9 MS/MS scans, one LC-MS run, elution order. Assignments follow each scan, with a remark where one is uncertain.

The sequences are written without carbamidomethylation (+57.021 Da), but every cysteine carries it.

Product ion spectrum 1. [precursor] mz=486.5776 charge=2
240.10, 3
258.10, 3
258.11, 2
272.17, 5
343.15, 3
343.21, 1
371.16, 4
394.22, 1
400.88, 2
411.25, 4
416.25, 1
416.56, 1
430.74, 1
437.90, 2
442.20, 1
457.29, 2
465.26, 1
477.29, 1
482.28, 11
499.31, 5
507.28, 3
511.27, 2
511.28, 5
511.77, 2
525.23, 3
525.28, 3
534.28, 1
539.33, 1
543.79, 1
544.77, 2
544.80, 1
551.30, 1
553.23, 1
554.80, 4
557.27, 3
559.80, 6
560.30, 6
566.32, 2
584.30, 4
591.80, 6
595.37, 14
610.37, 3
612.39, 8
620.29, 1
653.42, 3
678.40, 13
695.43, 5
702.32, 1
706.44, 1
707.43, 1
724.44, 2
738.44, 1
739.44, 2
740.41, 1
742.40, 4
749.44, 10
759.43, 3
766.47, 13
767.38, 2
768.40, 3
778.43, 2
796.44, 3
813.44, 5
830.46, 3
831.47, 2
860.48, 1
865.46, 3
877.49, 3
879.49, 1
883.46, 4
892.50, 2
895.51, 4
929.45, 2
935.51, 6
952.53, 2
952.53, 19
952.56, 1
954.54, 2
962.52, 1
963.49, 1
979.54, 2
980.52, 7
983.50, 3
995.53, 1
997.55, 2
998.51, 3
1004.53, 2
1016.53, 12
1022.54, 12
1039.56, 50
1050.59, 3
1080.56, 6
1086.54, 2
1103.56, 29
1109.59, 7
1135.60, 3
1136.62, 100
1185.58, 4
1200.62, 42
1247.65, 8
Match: unknown

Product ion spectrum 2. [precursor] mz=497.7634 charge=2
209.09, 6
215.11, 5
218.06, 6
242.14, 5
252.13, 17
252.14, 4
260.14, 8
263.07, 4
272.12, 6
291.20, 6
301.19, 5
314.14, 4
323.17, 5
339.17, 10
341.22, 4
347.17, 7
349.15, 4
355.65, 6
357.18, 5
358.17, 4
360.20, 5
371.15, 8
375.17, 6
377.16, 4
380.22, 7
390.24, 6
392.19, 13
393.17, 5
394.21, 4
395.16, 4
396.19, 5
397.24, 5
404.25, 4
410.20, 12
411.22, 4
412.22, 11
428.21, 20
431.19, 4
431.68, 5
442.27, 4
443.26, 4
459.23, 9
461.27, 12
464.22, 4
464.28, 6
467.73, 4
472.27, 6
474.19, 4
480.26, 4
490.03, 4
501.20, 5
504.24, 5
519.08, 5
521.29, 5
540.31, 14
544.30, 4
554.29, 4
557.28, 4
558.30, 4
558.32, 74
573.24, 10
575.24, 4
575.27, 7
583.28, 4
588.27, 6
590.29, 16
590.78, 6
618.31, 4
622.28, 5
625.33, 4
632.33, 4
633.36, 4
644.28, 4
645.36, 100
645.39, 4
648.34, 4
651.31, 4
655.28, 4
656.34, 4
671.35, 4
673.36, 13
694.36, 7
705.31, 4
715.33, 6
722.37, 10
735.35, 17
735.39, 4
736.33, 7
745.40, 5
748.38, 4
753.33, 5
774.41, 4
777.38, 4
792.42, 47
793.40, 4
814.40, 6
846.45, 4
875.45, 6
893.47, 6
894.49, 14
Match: none found

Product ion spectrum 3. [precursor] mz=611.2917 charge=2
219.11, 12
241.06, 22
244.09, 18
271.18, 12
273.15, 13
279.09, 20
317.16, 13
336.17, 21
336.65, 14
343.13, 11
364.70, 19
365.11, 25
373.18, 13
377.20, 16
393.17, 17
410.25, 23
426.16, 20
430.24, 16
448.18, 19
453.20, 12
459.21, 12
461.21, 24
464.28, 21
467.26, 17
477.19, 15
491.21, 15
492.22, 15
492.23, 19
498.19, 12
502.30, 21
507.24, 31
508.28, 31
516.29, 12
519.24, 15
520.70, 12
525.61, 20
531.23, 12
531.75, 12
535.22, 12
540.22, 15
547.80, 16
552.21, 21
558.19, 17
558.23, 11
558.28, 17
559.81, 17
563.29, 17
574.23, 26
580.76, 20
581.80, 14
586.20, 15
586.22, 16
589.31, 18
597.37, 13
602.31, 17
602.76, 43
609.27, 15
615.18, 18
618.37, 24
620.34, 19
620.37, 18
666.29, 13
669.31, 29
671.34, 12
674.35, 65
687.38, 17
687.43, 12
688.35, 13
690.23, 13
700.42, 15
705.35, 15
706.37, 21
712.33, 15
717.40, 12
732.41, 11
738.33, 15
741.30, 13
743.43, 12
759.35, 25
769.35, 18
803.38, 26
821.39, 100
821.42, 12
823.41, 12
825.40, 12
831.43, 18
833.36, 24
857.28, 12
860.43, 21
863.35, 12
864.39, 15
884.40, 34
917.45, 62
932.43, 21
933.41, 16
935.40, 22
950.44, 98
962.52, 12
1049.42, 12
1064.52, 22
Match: no peptide assigned

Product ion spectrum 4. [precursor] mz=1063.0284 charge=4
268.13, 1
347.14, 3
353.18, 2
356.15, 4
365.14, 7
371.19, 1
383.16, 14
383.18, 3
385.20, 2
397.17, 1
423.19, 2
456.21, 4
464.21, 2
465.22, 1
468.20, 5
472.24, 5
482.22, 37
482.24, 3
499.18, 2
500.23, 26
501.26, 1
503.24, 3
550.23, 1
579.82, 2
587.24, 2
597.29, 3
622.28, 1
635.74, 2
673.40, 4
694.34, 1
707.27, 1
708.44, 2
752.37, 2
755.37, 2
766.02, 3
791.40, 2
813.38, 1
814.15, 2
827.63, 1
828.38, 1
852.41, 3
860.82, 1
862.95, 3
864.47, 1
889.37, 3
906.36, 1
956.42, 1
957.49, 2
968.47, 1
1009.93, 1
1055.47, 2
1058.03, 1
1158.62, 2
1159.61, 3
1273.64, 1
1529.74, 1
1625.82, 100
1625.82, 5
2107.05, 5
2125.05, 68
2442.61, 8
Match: not identified
Seems to contain ions of: DPSTVPPGTDPTTGETQGLVR/2 at m/z 1063.02, with 500.23 b5+ | 597.29 b6+ | 673.40 y6+ | 694.34 b7+ | 852.41 b9+ | 1273.64 y12+ | 1625.82 y16+

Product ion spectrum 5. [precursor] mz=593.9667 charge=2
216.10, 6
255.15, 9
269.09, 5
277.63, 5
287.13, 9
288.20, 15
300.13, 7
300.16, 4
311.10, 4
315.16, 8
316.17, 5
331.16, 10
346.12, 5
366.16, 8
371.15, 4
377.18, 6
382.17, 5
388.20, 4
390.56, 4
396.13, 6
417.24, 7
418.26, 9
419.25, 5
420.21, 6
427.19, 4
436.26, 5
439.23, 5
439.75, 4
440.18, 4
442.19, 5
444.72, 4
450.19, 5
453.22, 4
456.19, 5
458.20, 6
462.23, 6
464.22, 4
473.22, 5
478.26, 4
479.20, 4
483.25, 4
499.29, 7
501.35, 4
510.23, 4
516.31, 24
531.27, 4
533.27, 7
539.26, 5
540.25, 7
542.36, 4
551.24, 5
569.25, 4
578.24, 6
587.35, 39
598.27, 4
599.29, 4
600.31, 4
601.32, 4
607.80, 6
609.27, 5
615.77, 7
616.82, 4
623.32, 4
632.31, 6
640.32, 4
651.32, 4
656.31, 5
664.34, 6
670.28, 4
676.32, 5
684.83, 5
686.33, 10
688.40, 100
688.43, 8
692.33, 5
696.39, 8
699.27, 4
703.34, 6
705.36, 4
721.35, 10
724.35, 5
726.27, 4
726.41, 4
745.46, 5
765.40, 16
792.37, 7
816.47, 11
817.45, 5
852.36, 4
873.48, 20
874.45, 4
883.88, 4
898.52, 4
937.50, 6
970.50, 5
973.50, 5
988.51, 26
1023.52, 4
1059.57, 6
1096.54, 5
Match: unassigned

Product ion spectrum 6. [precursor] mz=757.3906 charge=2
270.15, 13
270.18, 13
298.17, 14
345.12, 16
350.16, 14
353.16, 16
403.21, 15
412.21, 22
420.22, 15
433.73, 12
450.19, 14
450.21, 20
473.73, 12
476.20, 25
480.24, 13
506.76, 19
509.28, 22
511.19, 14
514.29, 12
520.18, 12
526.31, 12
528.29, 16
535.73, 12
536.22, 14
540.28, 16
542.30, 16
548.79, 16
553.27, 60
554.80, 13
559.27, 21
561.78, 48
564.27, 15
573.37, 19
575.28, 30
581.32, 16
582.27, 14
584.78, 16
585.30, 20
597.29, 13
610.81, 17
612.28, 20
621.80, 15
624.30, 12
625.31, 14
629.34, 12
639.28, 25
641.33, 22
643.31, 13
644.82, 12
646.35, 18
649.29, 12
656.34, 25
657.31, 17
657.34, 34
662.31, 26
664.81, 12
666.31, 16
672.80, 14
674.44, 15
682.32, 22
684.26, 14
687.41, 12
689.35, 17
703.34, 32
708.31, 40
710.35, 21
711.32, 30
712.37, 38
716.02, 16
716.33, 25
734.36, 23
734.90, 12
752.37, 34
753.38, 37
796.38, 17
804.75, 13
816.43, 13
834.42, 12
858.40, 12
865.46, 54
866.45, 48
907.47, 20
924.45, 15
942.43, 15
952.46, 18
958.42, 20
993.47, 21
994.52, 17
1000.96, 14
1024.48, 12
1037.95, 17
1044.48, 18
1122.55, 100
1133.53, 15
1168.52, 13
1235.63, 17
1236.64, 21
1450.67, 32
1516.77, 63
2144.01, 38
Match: GIAASHSQIQELYP [weak]
Annotated peaks: 553.27 b11-NH3++ | 561.78 b11++ | 624.30 b7+ | 734.36 b8-H2O+ | 752.37 b8+ | 865.46 b9+ | 1122.55 b11+ | 1235.63 b12+ | 1236.64 b12+ isotope

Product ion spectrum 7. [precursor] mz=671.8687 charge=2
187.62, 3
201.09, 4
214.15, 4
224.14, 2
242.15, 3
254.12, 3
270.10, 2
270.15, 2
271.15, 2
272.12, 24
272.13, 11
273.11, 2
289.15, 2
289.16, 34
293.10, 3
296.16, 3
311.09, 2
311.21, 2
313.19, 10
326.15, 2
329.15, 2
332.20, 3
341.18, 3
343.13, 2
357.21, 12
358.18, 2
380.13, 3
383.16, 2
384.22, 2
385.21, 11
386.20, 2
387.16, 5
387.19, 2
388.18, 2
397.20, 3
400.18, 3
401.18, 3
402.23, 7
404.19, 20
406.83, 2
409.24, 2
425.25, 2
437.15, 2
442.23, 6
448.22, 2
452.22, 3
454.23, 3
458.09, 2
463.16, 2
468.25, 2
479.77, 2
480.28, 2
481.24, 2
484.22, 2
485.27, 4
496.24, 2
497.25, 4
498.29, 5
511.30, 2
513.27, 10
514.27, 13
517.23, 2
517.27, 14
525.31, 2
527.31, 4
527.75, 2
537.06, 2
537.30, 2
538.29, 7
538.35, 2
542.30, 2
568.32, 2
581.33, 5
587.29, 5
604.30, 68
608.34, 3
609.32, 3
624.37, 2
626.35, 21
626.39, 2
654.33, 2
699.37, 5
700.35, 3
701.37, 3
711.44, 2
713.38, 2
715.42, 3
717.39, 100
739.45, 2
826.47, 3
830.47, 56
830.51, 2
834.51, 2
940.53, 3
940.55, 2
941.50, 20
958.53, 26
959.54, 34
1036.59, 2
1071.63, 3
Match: unassigned

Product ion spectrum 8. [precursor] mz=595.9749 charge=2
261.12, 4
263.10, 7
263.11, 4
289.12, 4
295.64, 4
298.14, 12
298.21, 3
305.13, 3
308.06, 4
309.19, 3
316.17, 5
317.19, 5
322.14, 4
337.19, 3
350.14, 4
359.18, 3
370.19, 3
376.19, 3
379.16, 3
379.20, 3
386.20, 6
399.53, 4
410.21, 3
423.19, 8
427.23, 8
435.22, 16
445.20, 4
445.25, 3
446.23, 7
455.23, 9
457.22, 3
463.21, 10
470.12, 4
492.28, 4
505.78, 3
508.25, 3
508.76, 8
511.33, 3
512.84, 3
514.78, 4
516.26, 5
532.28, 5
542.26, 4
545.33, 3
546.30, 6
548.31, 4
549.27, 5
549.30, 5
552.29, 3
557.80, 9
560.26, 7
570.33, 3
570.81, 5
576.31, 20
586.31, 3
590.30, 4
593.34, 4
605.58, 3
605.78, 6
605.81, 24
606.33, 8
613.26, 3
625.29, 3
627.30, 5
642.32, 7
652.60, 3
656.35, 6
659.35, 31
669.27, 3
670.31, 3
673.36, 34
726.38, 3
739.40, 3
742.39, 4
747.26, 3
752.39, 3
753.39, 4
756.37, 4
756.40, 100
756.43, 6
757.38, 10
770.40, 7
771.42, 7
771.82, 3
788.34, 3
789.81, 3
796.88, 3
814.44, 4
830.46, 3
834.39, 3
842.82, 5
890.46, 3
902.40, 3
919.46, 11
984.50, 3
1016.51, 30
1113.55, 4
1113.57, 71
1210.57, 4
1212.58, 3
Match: no reliable match

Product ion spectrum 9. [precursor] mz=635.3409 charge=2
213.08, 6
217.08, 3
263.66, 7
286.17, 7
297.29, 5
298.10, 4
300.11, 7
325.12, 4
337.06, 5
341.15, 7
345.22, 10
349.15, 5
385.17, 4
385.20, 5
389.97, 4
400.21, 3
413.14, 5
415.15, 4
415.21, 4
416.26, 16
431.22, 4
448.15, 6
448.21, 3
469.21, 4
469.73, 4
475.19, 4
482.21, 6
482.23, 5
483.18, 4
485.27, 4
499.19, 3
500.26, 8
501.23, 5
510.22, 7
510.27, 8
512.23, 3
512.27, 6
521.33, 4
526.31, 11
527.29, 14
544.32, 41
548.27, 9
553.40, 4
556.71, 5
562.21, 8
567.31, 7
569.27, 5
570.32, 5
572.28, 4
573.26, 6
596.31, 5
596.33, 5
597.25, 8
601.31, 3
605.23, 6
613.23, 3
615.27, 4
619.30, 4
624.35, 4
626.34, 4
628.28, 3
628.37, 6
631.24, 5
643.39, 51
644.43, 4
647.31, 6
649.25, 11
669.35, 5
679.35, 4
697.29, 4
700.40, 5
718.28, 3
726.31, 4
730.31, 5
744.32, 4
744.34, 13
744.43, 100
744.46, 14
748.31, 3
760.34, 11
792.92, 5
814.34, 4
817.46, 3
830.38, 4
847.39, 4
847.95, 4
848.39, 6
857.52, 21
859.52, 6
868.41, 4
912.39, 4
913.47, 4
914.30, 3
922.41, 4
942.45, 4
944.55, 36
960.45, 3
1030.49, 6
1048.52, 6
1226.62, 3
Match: not identified

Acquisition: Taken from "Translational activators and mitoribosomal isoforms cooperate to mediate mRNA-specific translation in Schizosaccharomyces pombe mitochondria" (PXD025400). Species of origin: Schizosaccharomyces pombe 927. The study identifies translational activators (Cbp7, Cbp8) and partners controlling Cytb and Cox1 synthesis in fission yeast mitochondria. cMyc-tagged Cbp7, Mrh5 and Ppr4 were immunoprecipitated from mitochondrial extracts, with an untagged wild type as control, and co-purifying proteins were identified by LC-MS/MS. Experimental condition: material: mitochondria; extract: anti-cMyc immunoprecipitate. Proteolytic enzyme: trypsin. Which instrument? timsTOF Pro.